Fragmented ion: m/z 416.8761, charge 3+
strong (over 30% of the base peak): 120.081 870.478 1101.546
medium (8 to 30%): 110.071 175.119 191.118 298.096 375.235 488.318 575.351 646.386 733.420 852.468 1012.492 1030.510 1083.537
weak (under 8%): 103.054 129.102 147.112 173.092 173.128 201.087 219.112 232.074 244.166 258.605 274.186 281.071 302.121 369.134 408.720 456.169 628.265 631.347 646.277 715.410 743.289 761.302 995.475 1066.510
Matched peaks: [(175.119, "y1 +R"), (274.186, "y2 +V"), (375.235, "y3 +T"), (488.318, "y4 +L"), (575.351, "y5 +S"), (646.386, "y6 +A"), (733.420, "y7 +S"), (870.478, "y8 +H"), (1030.510, "y9 +C[+57.0215]"), (1101.546, "y10 +A"), (219.112, "b2 +FA"), (258.605, "b4^2 +C[+57.0215]H"), (302.121, "b5^2 +S"), (761.302, "b7 +AS"), (715.410, "y7-H2O"), (852.468, "y8-H2O"), (1012.492, "y9-H2O"), (1083.537, "y10-H2O"), (743.289, "b7-H2O"), (191.118, "a2"), (232.074, "int(AC[+57.0215])"), (298.096, "int(C[+57.0215]H)"), (369.134, "int(AC[+57.0215]H)"), (456.169, "int(AC[+57.0215]HS)"), (110.071, "Imm-H"), (120.081, "Imm-F")]
Rank 1: FAC[+57.0215]HSASLTVR, probability 99%
Mods: carbamidomethylation on C3
Elemental formula: C53H85N17O16S
Theoretical neutral mass: 1247.6081 Da
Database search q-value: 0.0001
Protein's organism: Homo sapiens
Order taken from the database: none

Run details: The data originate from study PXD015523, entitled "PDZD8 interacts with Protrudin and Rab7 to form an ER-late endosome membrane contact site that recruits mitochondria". The sample is from Homo sapiens. Sample conditions: strain: HCT116; material: cells; treatment: DSP crosslinking; extract: immunoprecipitation, on-bead tryptic digest. Digestion protease: trypsin. For these measurements the instrument was Q Exactive Plus. Processing: isotope clusters collapsed and converted to charge 1; other peaks left as measured.